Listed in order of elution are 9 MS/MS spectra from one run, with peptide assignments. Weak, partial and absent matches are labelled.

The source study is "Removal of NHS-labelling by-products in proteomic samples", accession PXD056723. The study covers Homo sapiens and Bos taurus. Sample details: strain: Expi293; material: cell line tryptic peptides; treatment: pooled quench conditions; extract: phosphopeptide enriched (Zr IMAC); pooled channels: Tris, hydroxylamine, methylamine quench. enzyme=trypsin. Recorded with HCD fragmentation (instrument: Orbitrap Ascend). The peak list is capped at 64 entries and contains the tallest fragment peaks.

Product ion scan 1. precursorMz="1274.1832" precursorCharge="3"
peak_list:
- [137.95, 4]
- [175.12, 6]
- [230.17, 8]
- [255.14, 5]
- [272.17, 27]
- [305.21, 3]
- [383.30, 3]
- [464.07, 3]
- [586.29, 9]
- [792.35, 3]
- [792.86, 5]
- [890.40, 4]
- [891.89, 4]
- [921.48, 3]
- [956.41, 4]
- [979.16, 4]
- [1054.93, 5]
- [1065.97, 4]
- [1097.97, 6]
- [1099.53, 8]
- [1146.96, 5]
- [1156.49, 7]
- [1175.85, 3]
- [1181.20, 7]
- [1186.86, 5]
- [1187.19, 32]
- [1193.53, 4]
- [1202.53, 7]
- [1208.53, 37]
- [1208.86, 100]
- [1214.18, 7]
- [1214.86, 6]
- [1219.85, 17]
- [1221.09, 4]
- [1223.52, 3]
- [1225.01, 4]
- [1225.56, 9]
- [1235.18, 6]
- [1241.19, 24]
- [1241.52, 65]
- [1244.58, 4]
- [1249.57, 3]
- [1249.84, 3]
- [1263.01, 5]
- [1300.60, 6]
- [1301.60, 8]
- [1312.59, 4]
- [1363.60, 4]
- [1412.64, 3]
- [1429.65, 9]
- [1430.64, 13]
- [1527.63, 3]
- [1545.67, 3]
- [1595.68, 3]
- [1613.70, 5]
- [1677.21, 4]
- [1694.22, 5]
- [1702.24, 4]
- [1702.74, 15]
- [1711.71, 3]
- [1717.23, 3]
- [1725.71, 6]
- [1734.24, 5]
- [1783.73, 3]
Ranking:
* [+304.2071]-ESESALM[+15.9949]EDRDES[+79.9663]EVS[+79.9663]DEGGSPISSEGQEPR as its M+2 isotope, 85%
Assignments: y1 175.12, y2-NH3 255.14, y2 272.17, cleaved tag 305.21, y5 586.29, b11++ 792.35, b11++ isotope 792.86, b6 921.48, y10 1099.53, y12-H2O 1225.56, y13 1300.60, y13 isotope 1301.60, b9 1312.59, y14-NH3 1412.64, y14 1429.65, y14 isotope 1430.64, y15-NH3 1527.63, y16-H3PO4 1613.70

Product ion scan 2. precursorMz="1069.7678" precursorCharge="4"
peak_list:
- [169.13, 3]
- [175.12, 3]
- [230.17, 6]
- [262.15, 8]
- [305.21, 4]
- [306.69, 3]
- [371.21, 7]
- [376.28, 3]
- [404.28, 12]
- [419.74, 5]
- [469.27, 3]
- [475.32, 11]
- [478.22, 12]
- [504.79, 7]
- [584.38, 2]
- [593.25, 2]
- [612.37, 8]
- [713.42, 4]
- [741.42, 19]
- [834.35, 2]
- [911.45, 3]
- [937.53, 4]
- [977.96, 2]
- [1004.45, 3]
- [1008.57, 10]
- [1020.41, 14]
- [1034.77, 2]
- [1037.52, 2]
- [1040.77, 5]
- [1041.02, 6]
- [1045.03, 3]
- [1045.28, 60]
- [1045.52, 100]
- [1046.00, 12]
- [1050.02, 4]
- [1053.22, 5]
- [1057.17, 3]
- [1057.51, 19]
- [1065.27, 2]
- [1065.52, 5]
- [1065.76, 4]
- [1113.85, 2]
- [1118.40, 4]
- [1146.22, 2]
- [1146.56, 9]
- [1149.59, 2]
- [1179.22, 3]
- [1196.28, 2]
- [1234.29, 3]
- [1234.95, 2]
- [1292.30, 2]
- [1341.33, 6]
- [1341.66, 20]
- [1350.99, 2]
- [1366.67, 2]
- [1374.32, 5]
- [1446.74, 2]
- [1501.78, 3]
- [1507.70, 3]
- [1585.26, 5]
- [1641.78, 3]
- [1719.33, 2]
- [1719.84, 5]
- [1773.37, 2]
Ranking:
* [+304.2071]-VAHEPVAPPEDK[+304.2071]ESESEAK[+304.2071]VDGETAS[+79.9663]DSESR as its M+1 isotope, 65%
* [+304.2071]-VAHEPVAPPEDK[+304.2071]ESESEAK[+304.2071]VDGET[+79.9663]ASDSESR as its M+1 isotope, 30%
Assignments, assuming the first: y1 175.12, y2 262.15, cleaved tag 305.21, b3++ 306.69, b4++ 371.21, a1 376.28, b1 404.28, b5++ 419.74, b6++ 469.27, b2 475.32, y4 478.22, b7++ 504.79, a3 584.38, y5 593.25, b3 612.37, a4 713.42, b4 741.42, y8-H3PO4 834.35, b6 937.53, b7 1008.57, y10-H3PO4 1020.41, precursor-H3PO4++++ 1045.03, precursor-H3PO4++++ isotope 1045.28, precursor-H3PO4++++ 2nd isotope 1045.52, b21+++ 1053.22, precursor-NH3++++ 1065.27, precursor-NH3++++ isotope 1065.52, precursor-NH3++++ 2nd isotope 1065.76, y10 1118.40, b11 1446.74, y24-H3PO4++ 1585.26

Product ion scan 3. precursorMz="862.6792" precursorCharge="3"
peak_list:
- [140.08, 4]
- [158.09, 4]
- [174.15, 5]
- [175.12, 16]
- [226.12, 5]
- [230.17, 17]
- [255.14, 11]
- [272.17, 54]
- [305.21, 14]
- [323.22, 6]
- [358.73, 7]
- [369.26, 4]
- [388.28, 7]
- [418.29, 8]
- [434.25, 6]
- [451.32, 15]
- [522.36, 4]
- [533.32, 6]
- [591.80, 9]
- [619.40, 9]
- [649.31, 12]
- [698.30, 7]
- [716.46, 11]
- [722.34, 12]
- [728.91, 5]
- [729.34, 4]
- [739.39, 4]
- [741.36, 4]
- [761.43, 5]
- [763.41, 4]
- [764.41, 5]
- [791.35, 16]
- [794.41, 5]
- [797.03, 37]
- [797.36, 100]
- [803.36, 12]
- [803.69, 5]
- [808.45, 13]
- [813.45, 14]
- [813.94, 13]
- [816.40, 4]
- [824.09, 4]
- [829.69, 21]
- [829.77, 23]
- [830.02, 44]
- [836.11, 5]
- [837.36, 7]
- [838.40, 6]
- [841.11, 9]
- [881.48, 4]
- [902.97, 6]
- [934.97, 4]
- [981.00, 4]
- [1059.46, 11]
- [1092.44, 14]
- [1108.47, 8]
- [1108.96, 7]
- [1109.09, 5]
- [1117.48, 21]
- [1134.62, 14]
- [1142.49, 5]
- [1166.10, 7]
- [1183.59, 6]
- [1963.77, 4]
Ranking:
* [+304.2071]-LSSSDRYS[+79.9663]DAS[+79.9663]DDSFSEPR as its M+1 isotope, 70%
* [+304.2071]-LS[+79.9663]SSDRYSDAS[+79.9663]DDSFSEPR as its M+1 isotope, 10%
* [+304.2071]-LSS[+79.9663]SDRYSDAS[+79.9663]DDSFSEPR as its M+1 isotope, 5%
Assignments, assuming the first: y1-NH3 158.09, y1 175.12, y2-NH3 255.14, y2 272.17, cleaved tag 305.21, b1 418.29, b8-H3PO4++ 591.80, b9-H3PO4++ 649.31, b9++ 698.30, y6 722.34, b5 794.41, precursor-H3PO4+++ 829.69, precursor-H3PO4+++ isotope 830.02, y7 837.36, y10-H3PO4 1092.44

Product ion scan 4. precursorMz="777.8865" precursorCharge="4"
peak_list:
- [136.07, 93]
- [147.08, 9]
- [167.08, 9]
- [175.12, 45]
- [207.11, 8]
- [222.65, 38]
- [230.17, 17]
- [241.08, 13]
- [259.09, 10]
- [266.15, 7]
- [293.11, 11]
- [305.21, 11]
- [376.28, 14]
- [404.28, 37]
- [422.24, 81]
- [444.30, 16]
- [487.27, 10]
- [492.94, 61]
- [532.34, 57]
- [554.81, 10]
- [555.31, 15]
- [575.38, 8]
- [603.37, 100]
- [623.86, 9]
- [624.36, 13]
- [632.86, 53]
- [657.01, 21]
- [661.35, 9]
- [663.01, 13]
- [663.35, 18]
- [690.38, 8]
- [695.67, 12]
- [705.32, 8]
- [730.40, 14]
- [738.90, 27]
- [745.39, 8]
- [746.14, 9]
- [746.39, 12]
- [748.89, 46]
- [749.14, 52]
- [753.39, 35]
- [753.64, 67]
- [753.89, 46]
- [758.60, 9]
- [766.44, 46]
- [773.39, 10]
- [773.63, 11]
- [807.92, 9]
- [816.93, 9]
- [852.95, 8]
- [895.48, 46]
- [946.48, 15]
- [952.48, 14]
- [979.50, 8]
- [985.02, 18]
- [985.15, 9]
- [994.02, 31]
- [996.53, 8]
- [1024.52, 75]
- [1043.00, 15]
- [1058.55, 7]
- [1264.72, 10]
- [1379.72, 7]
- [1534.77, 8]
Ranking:
* [+304.2071]-VQAYEEPSVAS[+79.9663]SPN[+0.9840]GK[+304.2071]ESDLRR, 90%
Assignments: imm Y 136.07, y1 175.12, y3++ 222.65, internal EE-H2O 241.08, internal EE 259.09, internal YE 293.11, cleaved tag 305.21, a1 376.28, b1 404.28, y8+++ 422.24, y3 444.30, y10+++ 492.94, b2 532.34, a3 575.38, b3 603.37, y8-H2O++ 623.86, y8-NH3++ 624.36, y8++ 632.86, y9++ 690.38, y16+++ 695.67, y10-NH3++ 730.40, y10++ 738.90, precursor-H3PO4++++ 753.39, precursor-H3PO4++++ isotope 753.64, precursor-H3PO4++++ 2nd isotope 753.89, b4 766.44, precursor-NH3++++ 773.63, y12-H3PO4++ 816.93, b5 895.48, y16-H3PO4++ 994.02, a6 996.53, b6 1024.52, y16++ 1043.00, y17-H3PO4++ 1058.55, y8 1264.72, b12-H3PO4 1534.77

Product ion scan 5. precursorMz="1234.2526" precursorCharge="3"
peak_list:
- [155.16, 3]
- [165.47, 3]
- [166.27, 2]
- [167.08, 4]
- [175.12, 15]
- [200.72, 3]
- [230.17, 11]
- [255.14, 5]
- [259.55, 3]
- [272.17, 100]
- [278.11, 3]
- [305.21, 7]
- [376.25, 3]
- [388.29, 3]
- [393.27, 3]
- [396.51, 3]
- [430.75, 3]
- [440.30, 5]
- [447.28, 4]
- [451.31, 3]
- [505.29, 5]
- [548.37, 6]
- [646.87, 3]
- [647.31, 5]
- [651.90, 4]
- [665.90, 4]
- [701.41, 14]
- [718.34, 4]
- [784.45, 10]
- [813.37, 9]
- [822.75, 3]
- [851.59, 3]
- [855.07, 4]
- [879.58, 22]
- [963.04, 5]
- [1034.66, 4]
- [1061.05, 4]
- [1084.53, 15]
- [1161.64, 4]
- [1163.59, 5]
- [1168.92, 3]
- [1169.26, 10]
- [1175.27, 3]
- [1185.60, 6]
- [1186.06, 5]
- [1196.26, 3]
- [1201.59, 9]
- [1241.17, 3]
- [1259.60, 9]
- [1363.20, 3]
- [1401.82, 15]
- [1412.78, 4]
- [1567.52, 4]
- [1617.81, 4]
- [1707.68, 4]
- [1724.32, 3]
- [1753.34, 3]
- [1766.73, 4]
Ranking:
* [+304.2071]-AAK[+304.2071]PGPAEAPS[+79.9663]PTASPSGDAS[+79.9663]PPATAPYDPR as its M+1 isotope, 55%
* [+304.2071]-AAK[+304.2071]PGPAEAPS[+79.9663]PTAS[+79.9663]PSGDASPPATAPYDPR as its M+1 isotope, 15%
* [+304.2071]-AAK[+304.2071]PGPAEAPS[+79.9663]PTASPS[+79.9663]GDASPPATAPYDPR as its M+1 isotope, 5%
Assignments, assuming the first: y1 175.12, y2-NH3 255.14, y2 272.17, cleaved tag 305.21, b1 376.25, b3++ 440.30, b2 447.28, y5 647.31, b8++ 665.90, b9++ 701.41, y6 718.34, b11-H3PO4++ 784.45, a3 851.59, b3 879.58, y10 1084.53, b9 1401.82

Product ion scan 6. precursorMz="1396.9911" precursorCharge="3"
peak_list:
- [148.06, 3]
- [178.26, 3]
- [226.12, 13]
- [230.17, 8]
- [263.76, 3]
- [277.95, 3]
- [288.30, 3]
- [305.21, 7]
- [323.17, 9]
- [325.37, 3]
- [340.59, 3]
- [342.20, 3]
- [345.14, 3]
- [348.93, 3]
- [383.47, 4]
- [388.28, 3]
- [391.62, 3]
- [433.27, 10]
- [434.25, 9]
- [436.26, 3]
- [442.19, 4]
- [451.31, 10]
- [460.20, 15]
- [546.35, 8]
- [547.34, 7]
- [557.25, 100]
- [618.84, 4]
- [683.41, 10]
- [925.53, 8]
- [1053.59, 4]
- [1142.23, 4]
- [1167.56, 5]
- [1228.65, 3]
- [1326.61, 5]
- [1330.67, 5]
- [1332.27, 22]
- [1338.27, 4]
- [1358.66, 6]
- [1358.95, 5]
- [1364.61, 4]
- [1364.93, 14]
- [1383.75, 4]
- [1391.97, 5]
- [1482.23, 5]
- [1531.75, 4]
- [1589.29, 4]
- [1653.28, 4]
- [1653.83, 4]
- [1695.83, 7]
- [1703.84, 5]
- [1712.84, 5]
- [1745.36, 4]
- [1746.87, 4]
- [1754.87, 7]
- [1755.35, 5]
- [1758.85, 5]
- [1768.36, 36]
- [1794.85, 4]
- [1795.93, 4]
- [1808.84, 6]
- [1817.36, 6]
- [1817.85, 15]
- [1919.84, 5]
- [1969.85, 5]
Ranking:
* [+304.2071]-QLHLEGASLELSDDDTESK[+304.2071]TS[+79.9663]DVNETQPPQSE as its M+1 isotope, 20%
* [+304.2071]-QLHLEGASLELSDDDTES[+79.9663]K[+304.2071]TSDVNETQPPQSE as its M+1 isotope, 15%
* [+304.2071]-QLHLEGASLELS[+79.9663]DDDTESK[+304.2071]TSDVNETQPPQSE as its M+1 isotope, 15%
* [+304.2071]-QLHLEGAS[+79.9663]LELSDDDTESK[+304.2071]TSDVNETQPPQSE as its M+1 isotope, 10%
Assignments, assuming the first: y1 148.06, cleaved tag 305.21, internal QPP 323.17, b3++ 342.20, y3-H2O 345.14, b1 433.27, y4-H2O 442.19, y4 460.20, b2 546.35, y5 557.25, b9-NH3++ 618.84, b3 683.41, b5 925.53, b7 1053.59, b19-NH3++ 1330.67

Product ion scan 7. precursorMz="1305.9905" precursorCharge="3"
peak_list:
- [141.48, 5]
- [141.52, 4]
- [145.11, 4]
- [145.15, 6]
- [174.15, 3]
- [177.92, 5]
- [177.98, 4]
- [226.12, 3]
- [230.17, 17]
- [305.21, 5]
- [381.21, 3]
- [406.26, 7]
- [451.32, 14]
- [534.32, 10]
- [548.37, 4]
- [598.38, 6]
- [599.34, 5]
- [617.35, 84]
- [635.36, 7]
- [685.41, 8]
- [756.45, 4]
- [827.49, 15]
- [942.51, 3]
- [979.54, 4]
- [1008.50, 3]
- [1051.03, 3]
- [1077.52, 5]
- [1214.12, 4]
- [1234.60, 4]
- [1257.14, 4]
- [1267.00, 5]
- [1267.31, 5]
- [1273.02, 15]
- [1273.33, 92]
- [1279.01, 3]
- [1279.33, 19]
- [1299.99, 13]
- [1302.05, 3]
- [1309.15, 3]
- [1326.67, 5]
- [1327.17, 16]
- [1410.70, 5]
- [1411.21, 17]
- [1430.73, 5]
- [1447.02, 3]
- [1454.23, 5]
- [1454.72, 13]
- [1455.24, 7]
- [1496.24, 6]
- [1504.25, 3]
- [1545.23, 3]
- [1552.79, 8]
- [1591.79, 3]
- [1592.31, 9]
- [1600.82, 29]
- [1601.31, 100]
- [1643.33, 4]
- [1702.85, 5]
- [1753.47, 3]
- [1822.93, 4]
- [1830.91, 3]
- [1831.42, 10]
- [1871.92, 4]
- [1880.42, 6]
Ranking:
* [+304.2071]-TQT[+79.9663]PPVSPAPQPTEERLPSSPVYEDAASFK[+304.2071] as its M+1 isotope, 65%
* [+304.2071]-TQT[+79.9663]PPVSPAPQ[+0.9840]PTEERLPSSPVYEDAASFK[+304.2071], 30%
Assignments, assuming the first: cleaved tag 305.21, internal PPVS 381.21, b1 406.26, y1 451.32, b2 534.32, y2 598.38, b3-H3PO4 617.35, y3 685.41, y4 756.45, y5 827.49, y6 942.51, b6 1008.50, b16++ 1051.03, b7-H2O 1077.52, y19++ 1214.12, y8 1234.60, precursor-NH3+++ 1299.99, y21++ 1326.67, y21++ isotope 1327.17, y23++ 1410.70, y23++ isotope 1411.21, y10 1430.73, y24++ 1454.23, y27-H2O++ 1591.79, y27-NH3++ 1592.31, y27++ 1600.82, y27++ isotope 1601.31

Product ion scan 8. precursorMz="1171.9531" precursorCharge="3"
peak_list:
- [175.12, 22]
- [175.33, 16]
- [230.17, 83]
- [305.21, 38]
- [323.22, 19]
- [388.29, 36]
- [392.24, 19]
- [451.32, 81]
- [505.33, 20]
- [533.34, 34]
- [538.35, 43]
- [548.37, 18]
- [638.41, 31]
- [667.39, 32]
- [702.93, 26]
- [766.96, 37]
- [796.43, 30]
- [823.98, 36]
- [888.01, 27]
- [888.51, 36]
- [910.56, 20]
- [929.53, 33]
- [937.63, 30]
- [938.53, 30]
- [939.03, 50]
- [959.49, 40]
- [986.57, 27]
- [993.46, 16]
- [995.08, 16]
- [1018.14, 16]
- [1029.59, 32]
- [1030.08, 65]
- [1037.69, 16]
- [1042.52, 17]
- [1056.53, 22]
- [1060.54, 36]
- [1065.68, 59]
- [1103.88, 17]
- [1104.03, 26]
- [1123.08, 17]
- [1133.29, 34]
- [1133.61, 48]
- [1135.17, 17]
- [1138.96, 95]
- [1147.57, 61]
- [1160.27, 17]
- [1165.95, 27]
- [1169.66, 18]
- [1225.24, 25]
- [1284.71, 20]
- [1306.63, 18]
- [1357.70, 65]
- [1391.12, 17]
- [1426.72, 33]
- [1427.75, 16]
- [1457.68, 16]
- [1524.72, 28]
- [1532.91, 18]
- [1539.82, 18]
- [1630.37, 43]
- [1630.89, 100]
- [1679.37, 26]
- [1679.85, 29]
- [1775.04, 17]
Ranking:
* [+304.2071]-SLK[+304.2071]QPLEQNQTIS[+79.9663]PLSTYEESK[+304.2071] as its M+1 isotope, 98%
Assignments: cleaved tag 305.21, b1 392.24, y1 451.32, b2 505.33, b4++ 533.34, y2 538.35, b6++ 638.41, y3 667.39, b7++ 702.93, b8++ 766.96, y4 796.43, b9++ 823.98, b10++ 888.01, b10++ isotope 888.51, b11-H2O++ 929.53, b3 937.63, b11++ 938.53, b11++ isotope 939.03, y5 959.49, b12-NH3++ 986.57, b12++ 995.08, b13-H3PO4++ 1029.59, b13-H3PO4++ isotope 1030.08, a4 1037.69, y6 1060.54, b4 1065.68, precursor-H3PO4+++ 1138.96, y7 1147.57, precursor-NH3+++ 1165.95, y9 1357.70, y10-H3PO4 1426.72, b8 1532.91, y11-H3PO4 1539.82

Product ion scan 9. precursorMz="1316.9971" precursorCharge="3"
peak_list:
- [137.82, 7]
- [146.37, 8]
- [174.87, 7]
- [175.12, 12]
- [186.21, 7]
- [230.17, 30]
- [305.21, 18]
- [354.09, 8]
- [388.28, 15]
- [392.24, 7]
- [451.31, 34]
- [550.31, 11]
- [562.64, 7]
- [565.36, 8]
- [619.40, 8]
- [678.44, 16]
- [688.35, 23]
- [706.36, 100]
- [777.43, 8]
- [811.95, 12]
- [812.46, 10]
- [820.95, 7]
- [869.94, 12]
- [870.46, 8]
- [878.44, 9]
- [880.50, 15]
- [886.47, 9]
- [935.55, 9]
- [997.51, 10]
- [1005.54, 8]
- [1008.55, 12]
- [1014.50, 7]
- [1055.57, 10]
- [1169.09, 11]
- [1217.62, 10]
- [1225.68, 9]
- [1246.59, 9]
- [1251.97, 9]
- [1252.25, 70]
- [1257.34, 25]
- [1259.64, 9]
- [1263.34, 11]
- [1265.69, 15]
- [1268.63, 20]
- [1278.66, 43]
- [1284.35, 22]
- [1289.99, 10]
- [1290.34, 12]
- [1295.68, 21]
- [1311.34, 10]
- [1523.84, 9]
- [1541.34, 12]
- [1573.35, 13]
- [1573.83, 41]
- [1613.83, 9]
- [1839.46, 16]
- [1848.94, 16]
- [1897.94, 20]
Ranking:
* [+304.2071]-TGSSS[+79.9663]PPGGPPK[+304.2071]PGSQLDSM[+15.9949]LGSLQSDLNK[+304.2071] as its M+1 isotope, 70%
* [+304.2071]-TGSS[+79.9663]SPPGGPPK[+304.2071]PGSQLDSM[+15.9949]LGSLQSDLNK[+304.2071] as its M+1 isotope, 15%
Assignments, assuming the first: cleaved tag 305.21, y1 451.31, b3 550.31, y2 565.36, y3 678.44, b5-H3PO4 706.36, b12-H3PO4++ 820.95, b12++ 869.94, y5 880.50, b16-H3PO4++ 1005.54, y6 1008.55, b9-H3PO4 1014.50, y9 1265.69